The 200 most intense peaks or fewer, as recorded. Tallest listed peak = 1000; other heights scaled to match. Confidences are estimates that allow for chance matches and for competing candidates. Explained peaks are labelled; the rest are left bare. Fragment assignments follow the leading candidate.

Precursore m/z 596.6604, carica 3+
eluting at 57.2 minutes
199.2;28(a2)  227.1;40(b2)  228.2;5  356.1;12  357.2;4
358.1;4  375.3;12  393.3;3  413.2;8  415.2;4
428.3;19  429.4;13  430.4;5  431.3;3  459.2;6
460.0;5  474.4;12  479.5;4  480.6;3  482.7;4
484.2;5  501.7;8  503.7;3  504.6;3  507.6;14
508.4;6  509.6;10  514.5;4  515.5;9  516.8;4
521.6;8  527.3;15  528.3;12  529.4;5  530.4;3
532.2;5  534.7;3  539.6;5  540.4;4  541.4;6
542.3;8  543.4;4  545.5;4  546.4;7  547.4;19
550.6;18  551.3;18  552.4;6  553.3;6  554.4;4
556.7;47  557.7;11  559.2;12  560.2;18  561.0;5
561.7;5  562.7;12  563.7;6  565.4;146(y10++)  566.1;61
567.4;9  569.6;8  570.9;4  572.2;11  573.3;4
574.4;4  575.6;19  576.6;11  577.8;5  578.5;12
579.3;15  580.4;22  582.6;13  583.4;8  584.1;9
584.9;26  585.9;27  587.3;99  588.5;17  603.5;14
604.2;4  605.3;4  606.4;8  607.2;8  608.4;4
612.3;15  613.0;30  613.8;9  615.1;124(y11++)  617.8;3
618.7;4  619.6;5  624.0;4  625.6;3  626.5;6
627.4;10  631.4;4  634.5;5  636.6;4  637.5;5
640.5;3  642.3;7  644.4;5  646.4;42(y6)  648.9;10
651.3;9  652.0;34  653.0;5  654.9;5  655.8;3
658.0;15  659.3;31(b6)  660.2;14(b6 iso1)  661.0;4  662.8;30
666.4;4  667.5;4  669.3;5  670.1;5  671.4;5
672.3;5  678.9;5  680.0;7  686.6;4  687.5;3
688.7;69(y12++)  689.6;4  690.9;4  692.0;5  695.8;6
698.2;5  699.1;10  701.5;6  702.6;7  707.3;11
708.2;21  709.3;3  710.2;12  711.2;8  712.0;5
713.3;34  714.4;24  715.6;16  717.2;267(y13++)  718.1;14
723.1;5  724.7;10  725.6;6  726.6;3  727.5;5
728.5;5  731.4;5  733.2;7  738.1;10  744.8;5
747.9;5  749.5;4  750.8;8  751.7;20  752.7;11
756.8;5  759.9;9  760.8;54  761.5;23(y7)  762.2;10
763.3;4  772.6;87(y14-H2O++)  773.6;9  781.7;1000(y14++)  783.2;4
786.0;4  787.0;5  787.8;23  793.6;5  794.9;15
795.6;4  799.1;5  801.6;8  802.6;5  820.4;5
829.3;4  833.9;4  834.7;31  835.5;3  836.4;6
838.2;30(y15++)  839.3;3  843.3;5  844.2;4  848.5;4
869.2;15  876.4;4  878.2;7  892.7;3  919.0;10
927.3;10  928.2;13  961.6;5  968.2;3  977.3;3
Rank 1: LLEGFVPDRDATVVTR
Confidence in the match: confident, 99%
Chemical formula: C79H130N22O25
Calculated mass: 1786.9577 Da
Mass error: +0.9 ppm
Intensity explained: 51%
Bond coverage: 8 of 15
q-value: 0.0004
Residues the ladder does not order: P7-R9, A11-R16

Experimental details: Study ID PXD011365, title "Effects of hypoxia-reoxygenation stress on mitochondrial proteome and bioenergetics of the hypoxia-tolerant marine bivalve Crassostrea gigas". Sampled organism(s): Magallana gigas. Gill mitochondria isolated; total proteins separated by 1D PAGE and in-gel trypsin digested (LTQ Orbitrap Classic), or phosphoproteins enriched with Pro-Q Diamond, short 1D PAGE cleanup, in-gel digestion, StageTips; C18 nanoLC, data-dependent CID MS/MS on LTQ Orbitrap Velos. The sample: material: gill mitochondria. Proteins were proteolysed with trypsin. For these spectra the fragmentation method was CID. Fragments were measured at unit resolution, so match them within 0.5 m/z.